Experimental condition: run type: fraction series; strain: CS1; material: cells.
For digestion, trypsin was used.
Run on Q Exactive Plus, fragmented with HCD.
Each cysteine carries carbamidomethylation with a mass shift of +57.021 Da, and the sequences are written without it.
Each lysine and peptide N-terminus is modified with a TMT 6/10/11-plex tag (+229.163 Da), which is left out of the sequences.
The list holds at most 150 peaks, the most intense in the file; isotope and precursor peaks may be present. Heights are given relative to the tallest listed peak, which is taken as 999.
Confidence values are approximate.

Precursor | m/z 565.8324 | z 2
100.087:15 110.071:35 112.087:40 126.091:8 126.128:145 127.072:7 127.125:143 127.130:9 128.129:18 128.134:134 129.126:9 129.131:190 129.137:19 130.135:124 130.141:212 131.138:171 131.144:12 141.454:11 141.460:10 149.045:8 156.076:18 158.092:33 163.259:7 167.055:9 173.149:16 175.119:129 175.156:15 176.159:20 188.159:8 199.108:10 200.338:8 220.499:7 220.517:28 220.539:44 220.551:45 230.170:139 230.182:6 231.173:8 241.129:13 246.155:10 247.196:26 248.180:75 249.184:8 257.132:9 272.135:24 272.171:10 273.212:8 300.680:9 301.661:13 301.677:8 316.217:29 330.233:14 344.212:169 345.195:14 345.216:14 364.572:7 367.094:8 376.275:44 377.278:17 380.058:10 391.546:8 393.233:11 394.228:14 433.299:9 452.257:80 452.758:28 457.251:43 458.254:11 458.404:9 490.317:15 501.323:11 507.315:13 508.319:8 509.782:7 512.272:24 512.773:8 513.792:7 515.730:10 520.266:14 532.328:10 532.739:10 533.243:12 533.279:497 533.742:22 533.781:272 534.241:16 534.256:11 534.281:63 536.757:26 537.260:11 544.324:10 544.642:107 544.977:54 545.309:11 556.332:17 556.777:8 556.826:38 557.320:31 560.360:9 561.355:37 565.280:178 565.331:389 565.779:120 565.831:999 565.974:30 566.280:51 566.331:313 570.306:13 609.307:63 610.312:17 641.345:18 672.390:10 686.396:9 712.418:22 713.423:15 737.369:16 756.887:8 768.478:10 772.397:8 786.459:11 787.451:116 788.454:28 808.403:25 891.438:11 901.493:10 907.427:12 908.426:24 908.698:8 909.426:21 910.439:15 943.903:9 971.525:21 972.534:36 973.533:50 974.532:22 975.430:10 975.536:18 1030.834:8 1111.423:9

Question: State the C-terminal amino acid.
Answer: Lysine, symbol K.

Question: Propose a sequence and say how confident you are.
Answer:
  NPEAGGK (confidence 95%)

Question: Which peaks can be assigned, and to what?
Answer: 126.13 = tag reporter, 127.13 = tag reporter, 127.13 = tag reporter, 128.13 = tag reporter, 128.13 = tag reporter, 129.13 = tag reporter, 129.13 = tag reporter, 129.14 = tag reporter, 130.14 = tag reporter, 130.14 = tag reporter, 131.14 = tag reporter, 131.14 = tag reporter, 230.17 = cleaved tag, 231.17 = cleaved tag iso1, 316.22 = a1+, 344.21 = b1+, 345.22 = b1+ iso1, 376.28 = y1+, 377.28 = y1+ iso1, 394.23 = y6++, 433.30 = y2+, 490.32 = y3+, 544.32 = y4-NH3+, 556.83 = p-H2O++, 557.32 = p-NH3++, 561.36 = y4+, 565.83 = p++, 566.33 = p++ iso1, 570.31 = b3+, 641.35 = b4+, 672.39 = y5-H2O+, 787.45 = y6+, 788.45 = y6+ iso1

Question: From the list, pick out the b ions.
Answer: b1, b3 and b4.

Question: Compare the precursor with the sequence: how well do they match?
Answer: Compared with the calculated m/z (565.8321), the error amounts to +0.5 ppm.

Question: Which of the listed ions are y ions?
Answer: y1, y2, y3, y4 and y6.